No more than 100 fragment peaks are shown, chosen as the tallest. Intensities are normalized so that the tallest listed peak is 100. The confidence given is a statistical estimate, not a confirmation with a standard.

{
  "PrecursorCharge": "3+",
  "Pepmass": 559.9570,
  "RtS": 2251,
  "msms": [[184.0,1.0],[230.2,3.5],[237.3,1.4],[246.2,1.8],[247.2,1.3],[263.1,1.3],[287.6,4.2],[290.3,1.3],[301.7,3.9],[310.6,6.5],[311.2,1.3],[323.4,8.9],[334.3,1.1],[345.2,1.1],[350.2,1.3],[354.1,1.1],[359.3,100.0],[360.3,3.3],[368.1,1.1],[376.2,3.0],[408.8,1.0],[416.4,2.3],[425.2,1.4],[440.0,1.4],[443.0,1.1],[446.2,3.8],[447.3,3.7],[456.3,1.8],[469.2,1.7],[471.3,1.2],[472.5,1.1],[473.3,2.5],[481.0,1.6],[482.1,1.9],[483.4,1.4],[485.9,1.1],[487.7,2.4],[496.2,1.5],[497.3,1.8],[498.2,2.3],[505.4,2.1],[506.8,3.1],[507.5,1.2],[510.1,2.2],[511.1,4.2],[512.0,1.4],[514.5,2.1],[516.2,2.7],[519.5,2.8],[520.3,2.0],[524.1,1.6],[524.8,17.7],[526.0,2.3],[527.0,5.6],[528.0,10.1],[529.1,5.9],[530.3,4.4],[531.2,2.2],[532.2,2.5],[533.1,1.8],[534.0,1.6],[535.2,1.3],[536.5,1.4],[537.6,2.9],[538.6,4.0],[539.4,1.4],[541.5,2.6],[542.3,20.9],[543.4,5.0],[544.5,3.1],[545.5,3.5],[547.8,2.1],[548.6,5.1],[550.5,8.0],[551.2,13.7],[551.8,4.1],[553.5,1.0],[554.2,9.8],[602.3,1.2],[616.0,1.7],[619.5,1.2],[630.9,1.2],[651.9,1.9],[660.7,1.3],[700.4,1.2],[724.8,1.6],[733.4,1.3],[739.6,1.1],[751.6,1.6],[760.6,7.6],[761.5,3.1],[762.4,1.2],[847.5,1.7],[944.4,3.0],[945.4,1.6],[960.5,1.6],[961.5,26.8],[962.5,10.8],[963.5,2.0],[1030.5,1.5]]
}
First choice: [TMT6plex]-SREN[Deamidated]NNNNEK[TMT6plex] (prob. 95%)
Monoisotopic mass: 1676.8484 Da | Matched intensity: 36% | Bonds covered: 4 of 9 | Protein match: Coilin (COIL, P38432) | Protein positions: 135-144 | Organism: Homo sapiens
Assigned peaks:
m/z 376.2: y1 +K[TMT6plex]
m/z 505.4: y2 +E
m/z 961.5: y6
m/z 359.3: b4++
m/z 416.4: b5++ +N
m/z 554.2: prec-H2O+++
m/z 962.5: y6 isotope

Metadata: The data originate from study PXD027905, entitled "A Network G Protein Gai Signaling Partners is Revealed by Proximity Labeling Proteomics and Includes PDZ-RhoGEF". The sample derives from Homo sapiens. Reduction with DTT, chloroacetamide alkylation, trypsin digestion, C18 desalting, TMT10plex labeling, pooled, high-pH reversed-phase fractionation into 8 fractions; nano-LC C18 50 cm, Orbitrap Fusion, multinotch SPS-MS3 quantitation. The peptides come from proteins digested with trypsin. How were the spectra acquired? On Orbitrap Fusion, using CID. Expect fragment mass errors of up to 0.5 m/z.